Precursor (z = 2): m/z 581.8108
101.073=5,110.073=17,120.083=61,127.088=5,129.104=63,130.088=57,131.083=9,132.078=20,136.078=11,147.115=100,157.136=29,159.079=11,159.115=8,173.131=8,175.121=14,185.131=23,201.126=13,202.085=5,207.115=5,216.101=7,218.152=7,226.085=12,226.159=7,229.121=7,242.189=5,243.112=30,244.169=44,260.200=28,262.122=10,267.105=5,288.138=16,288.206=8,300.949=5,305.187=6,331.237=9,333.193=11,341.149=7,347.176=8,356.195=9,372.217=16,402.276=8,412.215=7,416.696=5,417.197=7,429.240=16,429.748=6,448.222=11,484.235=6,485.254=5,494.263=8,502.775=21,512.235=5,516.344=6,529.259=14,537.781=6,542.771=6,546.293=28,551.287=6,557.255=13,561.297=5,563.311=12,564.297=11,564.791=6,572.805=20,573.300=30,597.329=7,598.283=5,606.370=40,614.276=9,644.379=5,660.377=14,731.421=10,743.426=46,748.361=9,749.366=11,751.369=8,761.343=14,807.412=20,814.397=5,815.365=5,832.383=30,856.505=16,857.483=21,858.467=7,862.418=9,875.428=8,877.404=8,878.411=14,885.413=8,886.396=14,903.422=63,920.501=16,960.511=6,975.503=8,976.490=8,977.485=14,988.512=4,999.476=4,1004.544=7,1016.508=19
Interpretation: ASFNHGFAAIK
Match probability: 99%
Monoisotopic mass: 1161.5931 Da
Error: +12.0 ppm
Intensity explained: 61%
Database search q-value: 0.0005
Protein match: ABC transporter substrate-binding protein/permease (KII88_01910, A0AB35FXG3)
Protein positions: 225-235
Measured neutral mass: 1161.607 Da
Termini: one end was not made by the enzyme
Order taken from the database: none
Fragment assignments: 110.073 is imm H; 120.083 is imm F; 129.104 is y1-H2O; 130.088 is y1-NH3; 131.083 is a2; 147.115 is y1; 157.136 is internal AI-CO; 159.079 is b2; 185.131 is internal AI; 242.189 is y2-H2O; 260.200 is y2; 262.122 is internal FN; 288.138 is b3-H2O; 331.237 is y3; 347.176 is internal GFAA; 372.217 is y7(2+); 402.276 is y4; 416.696 is b8(2+); 429.240 is y8(2+); 494.263 is y9-NH3(2+); 502.775 is y9(2+); 529.259 is a5; 537.781 is y10-NH3(2+); 546.293 is y10(2+); 557.255 is b5; 572.805 is p-H2O(2+); 573.300 is p-NH3(2+); 606.370 is y6; 614.276 is b6; 743.426 is y7; 761.343 is b7; 815.365 is b8-NH3; 832.383 is b8; 875.428 is a9; 885.413 is b9-H2O; 886.396 is b9-NH3; 903.422 is b9; 988.512 is a10; 999.476 is b10-NH3; 1004.544 is y9; 1016.508 is b10

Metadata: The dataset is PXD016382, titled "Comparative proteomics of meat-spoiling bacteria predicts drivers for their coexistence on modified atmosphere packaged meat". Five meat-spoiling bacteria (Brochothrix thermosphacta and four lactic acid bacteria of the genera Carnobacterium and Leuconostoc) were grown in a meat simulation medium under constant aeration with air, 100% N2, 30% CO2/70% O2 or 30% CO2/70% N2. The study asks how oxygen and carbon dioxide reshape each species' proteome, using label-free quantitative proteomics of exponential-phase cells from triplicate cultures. Sample conditions: material: bacterial cells; medium: meat simulation medium; time: exponential growth phase. Protease: trypsin. Which instrument and fragmentation? Q Exactive HF-X and HCD.